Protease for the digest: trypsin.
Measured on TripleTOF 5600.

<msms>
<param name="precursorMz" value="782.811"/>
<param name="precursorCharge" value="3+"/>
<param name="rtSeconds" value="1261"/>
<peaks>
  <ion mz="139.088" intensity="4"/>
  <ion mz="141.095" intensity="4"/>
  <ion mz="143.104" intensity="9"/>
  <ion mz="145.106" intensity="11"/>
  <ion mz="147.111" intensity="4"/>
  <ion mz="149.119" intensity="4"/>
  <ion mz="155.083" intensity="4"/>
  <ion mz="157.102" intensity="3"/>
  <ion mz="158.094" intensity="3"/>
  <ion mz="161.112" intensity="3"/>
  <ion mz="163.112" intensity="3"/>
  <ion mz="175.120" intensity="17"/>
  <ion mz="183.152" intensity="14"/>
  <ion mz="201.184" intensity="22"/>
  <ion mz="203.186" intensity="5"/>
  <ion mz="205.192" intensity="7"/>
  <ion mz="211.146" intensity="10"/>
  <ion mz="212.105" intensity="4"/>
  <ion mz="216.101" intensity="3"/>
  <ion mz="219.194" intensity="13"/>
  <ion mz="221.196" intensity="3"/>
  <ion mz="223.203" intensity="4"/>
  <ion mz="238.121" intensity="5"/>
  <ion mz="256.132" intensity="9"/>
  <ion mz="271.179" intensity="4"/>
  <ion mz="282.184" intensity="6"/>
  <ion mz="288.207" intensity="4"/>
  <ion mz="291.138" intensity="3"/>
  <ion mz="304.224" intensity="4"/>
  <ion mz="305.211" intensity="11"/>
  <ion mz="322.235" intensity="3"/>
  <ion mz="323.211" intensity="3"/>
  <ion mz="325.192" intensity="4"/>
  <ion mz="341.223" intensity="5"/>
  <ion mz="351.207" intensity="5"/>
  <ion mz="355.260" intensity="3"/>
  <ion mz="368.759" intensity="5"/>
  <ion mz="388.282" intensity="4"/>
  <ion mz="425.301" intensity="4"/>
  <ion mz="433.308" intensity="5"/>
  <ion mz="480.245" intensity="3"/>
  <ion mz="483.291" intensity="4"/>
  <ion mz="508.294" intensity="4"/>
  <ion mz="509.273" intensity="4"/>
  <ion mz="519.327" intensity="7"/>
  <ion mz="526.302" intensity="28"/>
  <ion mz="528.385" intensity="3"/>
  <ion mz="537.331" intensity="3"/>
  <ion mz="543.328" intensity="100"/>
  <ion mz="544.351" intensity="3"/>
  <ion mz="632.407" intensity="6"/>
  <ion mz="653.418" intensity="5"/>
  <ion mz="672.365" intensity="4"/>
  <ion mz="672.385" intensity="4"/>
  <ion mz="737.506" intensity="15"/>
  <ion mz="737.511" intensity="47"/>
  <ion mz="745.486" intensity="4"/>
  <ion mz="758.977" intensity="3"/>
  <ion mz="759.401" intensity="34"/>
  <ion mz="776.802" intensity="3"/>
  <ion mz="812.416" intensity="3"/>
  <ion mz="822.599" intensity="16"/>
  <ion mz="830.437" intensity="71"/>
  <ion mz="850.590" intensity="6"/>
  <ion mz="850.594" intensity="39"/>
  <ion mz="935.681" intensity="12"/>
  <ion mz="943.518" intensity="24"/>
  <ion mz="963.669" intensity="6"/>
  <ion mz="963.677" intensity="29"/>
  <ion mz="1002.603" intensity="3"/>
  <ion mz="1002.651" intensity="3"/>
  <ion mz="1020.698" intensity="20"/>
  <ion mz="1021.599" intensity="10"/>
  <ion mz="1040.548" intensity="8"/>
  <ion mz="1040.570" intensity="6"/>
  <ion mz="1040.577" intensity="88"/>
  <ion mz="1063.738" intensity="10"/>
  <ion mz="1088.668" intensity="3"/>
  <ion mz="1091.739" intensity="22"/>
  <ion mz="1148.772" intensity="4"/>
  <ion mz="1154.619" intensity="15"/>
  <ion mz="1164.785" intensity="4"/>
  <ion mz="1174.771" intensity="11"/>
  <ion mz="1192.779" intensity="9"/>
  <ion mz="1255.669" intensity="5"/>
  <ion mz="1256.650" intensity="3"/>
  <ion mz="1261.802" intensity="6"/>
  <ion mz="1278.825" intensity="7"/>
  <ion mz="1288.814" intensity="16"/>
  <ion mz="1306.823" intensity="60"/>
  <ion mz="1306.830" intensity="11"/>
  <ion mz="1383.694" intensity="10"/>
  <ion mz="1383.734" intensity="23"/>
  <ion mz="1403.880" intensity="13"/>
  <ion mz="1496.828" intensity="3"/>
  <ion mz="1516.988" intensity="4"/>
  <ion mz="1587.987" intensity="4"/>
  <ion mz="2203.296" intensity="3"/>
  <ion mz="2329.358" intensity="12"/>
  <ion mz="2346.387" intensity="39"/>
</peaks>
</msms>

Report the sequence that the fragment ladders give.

The precursor ion at m/z 782.811 carries charge 3+, so its neutral mass is 2345.411 Da.

From a start of water plus a proton (19.018), the y ions read from the C-terminal end:
y1 175.120: +156.102 = R
y2 288.207: +113.087 = L/I
y 543.328: +255.121 = a gap, not read here
y 672.365: +129.037 = E
y 759.401: +87.036 = S
y 830.437: +71.036 = A
y 943.518: +113.081 = L/I
y 1040.570: +97.052 = P
y 1154.619: +114.049 = N
y 1255.669: +101.050 = T
y 1383.734: +128.065 = a gap that could be Q, or A + G
y 1496.828: +113.094 = L/I
From the last y ion to the intact peptide (MH+): 849.59 = a gap that could be K(+304.21) + L/I, after taking off the terminal +304.21

b ions, from the N-terminus, starting at a proton (1.007):
b1 737.511: +736.504 = K(+304.21) with the terminal +304.21
b2 850.594: +113.083 = L/I
b3 963.677: +113.083 = L/I
b4 1020.698: +57.021 = G
b5 1091.739: +71.041 = A
b6 1192.779: +101.040 = T
b7 1306.830: +114.051 = N
b8 1403.880: +97.050 = P
b10 1587.987: +184.107 = a gap that could be A + L/I

Together the steps give (itraq8)-K(itraq8)LLGATNPLASE{255.121}LR, with each open stretch written as its mass. Leu and Ile weigh the same, so both are written L.

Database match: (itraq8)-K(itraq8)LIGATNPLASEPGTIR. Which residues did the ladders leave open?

255.121 Da is PGT, whose residues add up to 255.122.
Peptide mass: 2345.389 Da (calculated).

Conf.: 0.99
Peak annotations:
internal PG	155.083
y1-NH3	158.094
y1	175.120
internal NP	212.105
y2-NH3	271.179
internal PLA	282.184
y2	288.207
whole tag	305.211
y5-NH3	526.302
y5	543.328
y6	672.365
b1	737.511
b9++	758.977
y7	759.401
parent-H2O+++	776.802
y8-H2O	812.416
a2	822.599
y8	830.437
b2	850.594
a3	935.681
y9	943.518
b3	963.677
b4	1020.698
b15-NH3++	1021.599
y10	1040.570
a5	1063.738
b5	1091.739
y11	1154.619
a6	1164.785
b6-H2O	1174.771
b6	1192.779
y12	1255.669
b7-H2O	1288.814
b7	1306.830
y14	1383.734
b8	1403.880
y15	1496.828
b9	1516.988
b10	1587.987
parent	2346.387